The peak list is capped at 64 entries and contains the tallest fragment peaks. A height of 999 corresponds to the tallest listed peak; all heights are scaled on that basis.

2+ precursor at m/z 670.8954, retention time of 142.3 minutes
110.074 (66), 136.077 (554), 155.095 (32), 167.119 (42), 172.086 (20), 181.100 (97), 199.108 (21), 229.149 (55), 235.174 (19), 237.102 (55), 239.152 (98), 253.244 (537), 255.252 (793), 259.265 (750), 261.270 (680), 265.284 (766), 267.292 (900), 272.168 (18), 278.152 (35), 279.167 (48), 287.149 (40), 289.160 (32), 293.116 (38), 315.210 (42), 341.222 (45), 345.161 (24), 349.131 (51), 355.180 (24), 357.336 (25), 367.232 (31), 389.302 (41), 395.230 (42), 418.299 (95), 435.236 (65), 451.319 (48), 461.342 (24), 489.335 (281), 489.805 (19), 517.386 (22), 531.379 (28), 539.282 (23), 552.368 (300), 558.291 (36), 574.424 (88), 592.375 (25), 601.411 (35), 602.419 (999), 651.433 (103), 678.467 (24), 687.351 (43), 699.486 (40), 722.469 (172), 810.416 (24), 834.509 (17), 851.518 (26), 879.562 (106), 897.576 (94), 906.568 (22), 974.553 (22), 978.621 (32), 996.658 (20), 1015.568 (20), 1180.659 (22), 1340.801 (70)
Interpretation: (+304.21)-LLFLDYPR (prob. 90%)
Formula: C59[13C]7H102N12[15N]2O15
Calculated monoisotopic mass: 1339.7825 Da
Precursor mass error: -4.6 ppm
Intensity explained: 9%
Cleavages seen: 4 of 7
Protein match: procollagen-lysine 5-dioxygenase (A0A8C2MCH2)
Organism: Cricetulus griseus
Matched peaks:
immonium Y: 136.077
y2: 272.168
b1: 418.299
y3: 435.236
b2: 531.379
y6: 810.416
b5: 906.568

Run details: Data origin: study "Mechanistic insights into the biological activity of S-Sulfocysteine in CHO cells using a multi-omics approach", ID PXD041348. Taxonomy: Cricetulus griseus. Conditions of this sample: run type: fraction series; strain: CHO-K1 GS; material: cells; extract: tryptic peptides, high pH reversed-phase fraction; fraction: fraction 4. Proteins were digested with trypsin. Measurements were performed with timsTOF Pro as the instrument.